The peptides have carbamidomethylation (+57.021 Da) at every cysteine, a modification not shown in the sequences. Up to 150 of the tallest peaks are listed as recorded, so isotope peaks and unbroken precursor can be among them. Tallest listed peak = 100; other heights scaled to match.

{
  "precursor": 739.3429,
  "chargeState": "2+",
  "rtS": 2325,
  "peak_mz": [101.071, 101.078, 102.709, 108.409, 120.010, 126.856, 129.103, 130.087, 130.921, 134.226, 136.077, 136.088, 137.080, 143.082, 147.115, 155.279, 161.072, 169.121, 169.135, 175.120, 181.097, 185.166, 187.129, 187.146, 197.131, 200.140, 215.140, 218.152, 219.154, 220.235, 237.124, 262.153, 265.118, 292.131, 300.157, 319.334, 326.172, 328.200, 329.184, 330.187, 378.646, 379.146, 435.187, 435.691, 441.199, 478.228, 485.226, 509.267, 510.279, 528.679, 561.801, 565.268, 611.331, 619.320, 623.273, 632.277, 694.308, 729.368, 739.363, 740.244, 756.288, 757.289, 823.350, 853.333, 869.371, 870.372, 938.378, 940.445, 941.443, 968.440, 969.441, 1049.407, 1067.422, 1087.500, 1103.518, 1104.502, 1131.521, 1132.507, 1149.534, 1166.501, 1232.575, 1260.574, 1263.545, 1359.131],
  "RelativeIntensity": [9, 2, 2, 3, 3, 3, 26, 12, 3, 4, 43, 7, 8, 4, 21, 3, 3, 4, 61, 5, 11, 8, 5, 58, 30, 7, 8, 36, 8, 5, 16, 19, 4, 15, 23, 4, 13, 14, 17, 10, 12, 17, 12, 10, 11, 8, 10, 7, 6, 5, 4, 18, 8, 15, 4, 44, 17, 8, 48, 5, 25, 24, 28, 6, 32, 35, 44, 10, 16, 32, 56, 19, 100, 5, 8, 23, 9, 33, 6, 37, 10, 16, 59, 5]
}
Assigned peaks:
| m/z | ion |
|---|---|
| 175.12 | y1 |
| 187.15 | a2 |
| 197.13 | b2-18 |
| 215.14 | b2 |
| 262.15 | y2 |
| 326.17 | int PVE |
| 441.20 | int PVED |
| 478.23 | y4 |
| 565.27 | y5 |
| 623.27 | y11-18^2 |
| 632.28 | y11^2 |
| 694.31 | y6 |
| 823.35 | y7 |
| 938.38 | y8 |
| 1049.41 | y9-18 |
| 1067.42 | y9 |
| 1087.50 | b10 |
| 1166.50 | y10 |
| 1263.55 | y11 |
Candidate sequences:
1. TLPVEDEESSESR - 0.99
Molecular formula: C59H96N16O28 | Mass error: +9.0 ppm | Bonds covered: 11 of 12 | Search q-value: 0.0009 | Precursor neutral mass: 1476.671 Da | Peptide ends: one end was not made by the enzyme

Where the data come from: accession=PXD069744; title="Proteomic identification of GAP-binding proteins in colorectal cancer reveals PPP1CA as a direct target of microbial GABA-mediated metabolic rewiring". The material is from Homo sapiens. Enzyme: trypsin. Which instrument and fragmentation? Orbitrap Fusion Lumos and HCD.